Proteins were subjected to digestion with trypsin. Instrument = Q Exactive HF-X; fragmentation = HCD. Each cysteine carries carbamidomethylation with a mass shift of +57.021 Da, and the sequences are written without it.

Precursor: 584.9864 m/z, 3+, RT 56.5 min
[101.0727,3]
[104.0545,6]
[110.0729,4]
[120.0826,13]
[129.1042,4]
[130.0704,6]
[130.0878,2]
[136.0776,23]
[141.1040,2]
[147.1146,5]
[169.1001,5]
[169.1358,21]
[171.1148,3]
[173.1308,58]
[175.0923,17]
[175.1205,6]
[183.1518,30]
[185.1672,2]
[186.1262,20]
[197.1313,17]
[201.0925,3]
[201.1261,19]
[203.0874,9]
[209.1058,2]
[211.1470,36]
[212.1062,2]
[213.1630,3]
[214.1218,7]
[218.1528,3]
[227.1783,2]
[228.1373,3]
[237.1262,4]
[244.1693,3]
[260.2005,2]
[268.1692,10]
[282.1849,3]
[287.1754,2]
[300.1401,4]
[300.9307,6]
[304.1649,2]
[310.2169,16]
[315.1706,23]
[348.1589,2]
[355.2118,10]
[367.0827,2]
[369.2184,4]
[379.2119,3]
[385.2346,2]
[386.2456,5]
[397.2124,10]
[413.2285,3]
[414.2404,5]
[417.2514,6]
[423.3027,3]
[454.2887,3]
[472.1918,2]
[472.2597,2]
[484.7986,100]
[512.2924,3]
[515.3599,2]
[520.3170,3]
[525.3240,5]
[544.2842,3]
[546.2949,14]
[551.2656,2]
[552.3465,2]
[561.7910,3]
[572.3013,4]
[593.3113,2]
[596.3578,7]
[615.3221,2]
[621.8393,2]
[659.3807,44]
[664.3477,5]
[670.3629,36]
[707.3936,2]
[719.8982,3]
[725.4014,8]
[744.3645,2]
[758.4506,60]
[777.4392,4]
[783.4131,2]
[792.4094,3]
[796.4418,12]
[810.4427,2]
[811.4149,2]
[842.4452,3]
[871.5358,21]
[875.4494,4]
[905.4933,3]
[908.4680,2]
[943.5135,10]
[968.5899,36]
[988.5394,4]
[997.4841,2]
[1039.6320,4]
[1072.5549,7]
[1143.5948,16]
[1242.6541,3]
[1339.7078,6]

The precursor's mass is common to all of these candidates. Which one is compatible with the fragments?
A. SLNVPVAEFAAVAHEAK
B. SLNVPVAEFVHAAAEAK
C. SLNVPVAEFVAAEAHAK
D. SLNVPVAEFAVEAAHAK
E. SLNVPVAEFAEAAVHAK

Result: E, SLNVPVAEFAEAAVHAK. b and y ions matched to peaks: 18 for A, 17 for B, 18 for C, 19 for D and 21 for E.

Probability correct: 0.99
What each peak is:
110.0729	Imm-H
120.0826	Imm-F
129.1042	y1-H2O
130.0878	y1-NH3
147.1146	y1
173.1308	a2
201.1261	b2
218.1528	y2
268.1692	int PVA
287.1754	a3
315.1706	b3
348.1589	int AEF
355.2118	y3
379.2119	int AAVH
386.2456	a4
397.2124	b4-NH3
414.2404	b4
472.2597	y9 2+
525.3240	y5
544.2842	int PVAEF
572.3013	y11 2+
596.3578	y6
615.3221	int PVAEFA
621.8393	y12 2+
670.3629	y13 2+
707.3936	y7-H2O
719.8982	y14 2+
725.4014	y7
796.4418	y8
810.4427	b8
943.5135	y9
1072.5549	y10
1143.5948	y11
1242.6541	y12
1339.7078	y13
Probably co-isolated: MAPLVLELER [z=2] - y1 175.1205, b2 203.0874, b3 300.1401, y2 304.1649, b4 413.2285, y3 417.2514, y4 546.2949, y5 659.3807, y6 758.4506, y7 871.5358, y8 968.5899, y9 1039.6320